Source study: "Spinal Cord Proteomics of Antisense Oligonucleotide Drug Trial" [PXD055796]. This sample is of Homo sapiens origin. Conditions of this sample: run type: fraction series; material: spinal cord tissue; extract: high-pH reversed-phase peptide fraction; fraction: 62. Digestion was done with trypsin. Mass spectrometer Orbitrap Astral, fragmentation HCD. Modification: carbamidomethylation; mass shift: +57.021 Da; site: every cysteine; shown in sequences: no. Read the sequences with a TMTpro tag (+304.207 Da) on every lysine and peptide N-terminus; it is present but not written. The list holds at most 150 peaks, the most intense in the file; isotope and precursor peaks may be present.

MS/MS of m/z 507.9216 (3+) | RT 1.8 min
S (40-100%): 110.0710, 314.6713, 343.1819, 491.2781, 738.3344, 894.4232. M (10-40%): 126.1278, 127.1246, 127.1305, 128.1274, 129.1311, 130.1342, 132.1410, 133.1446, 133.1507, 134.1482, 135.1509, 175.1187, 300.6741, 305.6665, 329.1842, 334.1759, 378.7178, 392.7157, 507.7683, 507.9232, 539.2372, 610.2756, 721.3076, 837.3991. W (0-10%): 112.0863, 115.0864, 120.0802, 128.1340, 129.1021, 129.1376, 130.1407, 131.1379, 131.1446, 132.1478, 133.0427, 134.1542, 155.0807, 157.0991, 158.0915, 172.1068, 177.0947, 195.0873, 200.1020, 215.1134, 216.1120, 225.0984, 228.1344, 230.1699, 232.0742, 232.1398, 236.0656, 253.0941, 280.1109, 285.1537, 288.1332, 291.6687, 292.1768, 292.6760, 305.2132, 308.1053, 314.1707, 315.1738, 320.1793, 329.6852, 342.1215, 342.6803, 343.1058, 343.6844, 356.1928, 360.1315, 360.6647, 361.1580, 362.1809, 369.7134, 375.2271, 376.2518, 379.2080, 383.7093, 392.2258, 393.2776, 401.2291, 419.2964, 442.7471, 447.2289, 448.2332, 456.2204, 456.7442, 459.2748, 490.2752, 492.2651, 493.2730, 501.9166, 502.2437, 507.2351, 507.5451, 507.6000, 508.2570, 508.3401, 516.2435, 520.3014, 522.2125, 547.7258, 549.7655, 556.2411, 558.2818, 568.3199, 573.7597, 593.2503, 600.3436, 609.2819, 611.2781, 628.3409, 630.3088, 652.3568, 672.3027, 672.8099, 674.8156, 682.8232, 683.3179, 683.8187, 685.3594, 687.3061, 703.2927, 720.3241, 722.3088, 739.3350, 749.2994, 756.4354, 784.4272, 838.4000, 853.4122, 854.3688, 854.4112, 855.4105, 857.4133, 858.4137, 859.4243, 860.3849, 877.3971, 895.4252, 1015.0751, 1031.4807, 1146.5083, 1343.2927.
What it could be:
- ADHGVQACFGR (confidence 99%)
Mods: only the fixed ones | Calculated mass: 1520.7479 Da | Precursor error: -3.2 ppm | Matched intensity: 81% | Bonds covered: 10 of 10 | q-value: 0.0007 | Measured neutral mass: 1520.743 Da | Order not fixed by the main ion series: none
Labelled peaks: 110.0710 immonium H; 112.0863 immonium R-NH3; 120.0802 immonium F; 126.1278 tag reporter; 127.1246 tag reporter; 127.1305 tag reporter; 128.1274 tag reporter; 128.1340 tag reporter; 129.1311 tag reporter; 129.1376 tag reporter; 130.1342 tag reporter; 130.1407 tag reporter; 131.1379 tag reporter; 131.1446 tag reporter; 132.1410 tag reporter; 132.1478 tag reporter; 133.0427 immonium C(cam); 133.1446 tag reporter; 133.1507 tag reporter; 134.1482 tag reporter; 134.1542 tag reporter; 135.1509 tag reporter; 158.0915 y(1)-NH3; 172.1068 QA-CO internal; 175.1187 y(1); 195.0873 HG internal; 200.1020 QA internal; 215.1134 y(2)-NH3; 225.0984 DH-CO internal; 228.1344 VQ internal; 232.0742 AC internal; 232.1398 y(2); 253.0941 DH internal; 280.1109 CF-CO internal; 285.1537 GVQ internal; 305.2132 tag ion; 305.6665 b(3)-H2O++; 308.1053 CF internal; 314.6713 b(3)++; 315.1738 b(3)++ iso1; 334.1759 b(4)-H2O++; 343.1819 b(4)++; 343.6844 b(4)++ iso1; 356.1928 GVQA internal; 360.1315 QAC internal; 361.1580 y(6)-NH3++; 362.1809 y(3)-NH3; 376.2518 b(1); 379.2080 y(3); 383.7093 b(5)-H2O++; 392.7157 b(5)++; 448.2332 b(6)-NH3++; 456.7442 b(6)++; 491.2781 b(2); 492.2651 b(7)++; 501.9166 prec-H2O+++; 502.2437 prec-NH3+++; 507.9232 prec+++; 508.2570 prec+++ iso1; 516.2435 y(9)++; 522.2125 y(4)-NH3; 539.2372 y(4); 573.7597 y(10)++; 593.2503 y(5)-NH3; 600.3436 a(3); 610.2756 y(5); 611.2781 y(5) iso1; 628.3409 b(3); 685.3594 b(4); 721.3076 y(6)-NH3; 722.3088 y(6)-NH3 iso1; 738.3344 y(6); 739.3350 y(6) iso1; 756.4354 a(5); 784.4272 b(5); 837.3991 y(7); 838.4000 y(7) iso1; 877.3971 y(8)-NH3; 894.4232 y(8); 895.4252 y(8) iso1; 1031.4807 y(9); 1146.5083 y(10)